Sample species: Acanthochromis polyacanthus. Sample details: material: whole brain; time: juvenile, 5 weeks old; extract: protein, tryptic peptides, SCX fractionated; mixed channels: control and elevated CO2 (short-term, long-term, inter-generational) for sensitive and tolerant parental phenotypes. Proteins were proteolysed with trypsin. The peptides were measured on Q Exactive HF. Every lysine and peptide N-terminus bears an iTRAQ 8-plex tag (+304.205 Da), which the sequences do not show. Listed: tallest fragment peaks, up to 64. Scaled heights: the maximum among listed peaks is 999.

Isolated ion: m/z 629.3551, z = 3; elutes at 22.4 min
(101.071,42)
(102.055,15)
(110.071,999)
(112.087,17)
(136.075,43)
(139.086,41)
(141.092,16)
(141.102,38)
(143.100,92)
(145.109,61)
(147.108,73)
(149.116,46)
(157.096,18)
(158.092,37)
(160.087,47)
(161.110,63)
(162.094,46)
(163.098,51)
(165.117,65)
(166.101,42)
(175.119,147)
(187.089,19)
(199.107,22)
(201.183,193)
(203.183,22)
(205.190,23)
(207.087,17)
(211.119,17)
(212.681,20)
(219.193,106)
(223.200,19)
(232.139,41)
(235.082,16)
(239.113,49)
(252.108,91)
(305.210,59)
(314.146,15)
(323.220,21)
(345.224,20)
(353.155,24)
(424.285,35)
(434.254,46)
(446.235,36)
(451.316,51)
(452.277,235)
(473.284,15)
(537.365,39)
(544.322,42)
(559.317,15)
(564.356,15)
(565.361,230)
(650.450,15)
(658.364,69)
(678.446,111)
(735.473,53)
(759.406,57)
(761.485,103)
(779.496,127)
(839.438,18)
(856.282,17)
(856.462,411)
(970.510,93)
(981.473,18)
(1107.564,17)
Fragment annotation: 175.12 [y1]; 232.14 [y2]; 345.22 [y3]; 473.28 [y4]; 544.32 [y5]; 658.36 [y6]; 759.41 [y7]; 856.46 [y8]; 970.51 [y9]; 1107.56 [y10]; 452.28 [b1]; 565.36 [b2]; 678.45 [b3]; 779.50 [b4]; 158.09 [y1-NH3]; 839.44 [y8-NH3]; 761.49 [b4-H2O]; 424.29 [a1]; 537.37 [a2]; 650.45 [a3]; 199.11 [internal-PT]; 211.12 [internal-TH-CO]; 239.11 [internal-TH]; 252.11 [internal-HN]; 314.15 [internal-NAQ]; 353.16 [internal-THN]; 101.07 [immonium Q]; 110.07 [immonium H]; 112.09 [immonium R-NH3]; 305.21 [intact tag]
Peptide: FLITHNPTNAQLGR [99%]
Modifications: only the fixed ones
Chemical formula: C77[13C]7H136N25[15N]O23
Calculated monoisotopic mass: 1885.0477 Da
Cleavages seen: 13 of 13
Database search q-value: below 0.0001
Protein match: Protein tyrosine phosphatase 4A2a (A0A3Q1F2U6)
Location: 16-29
Precursor neutral mass: 1885.043 Da
Residues the ladder does not order: none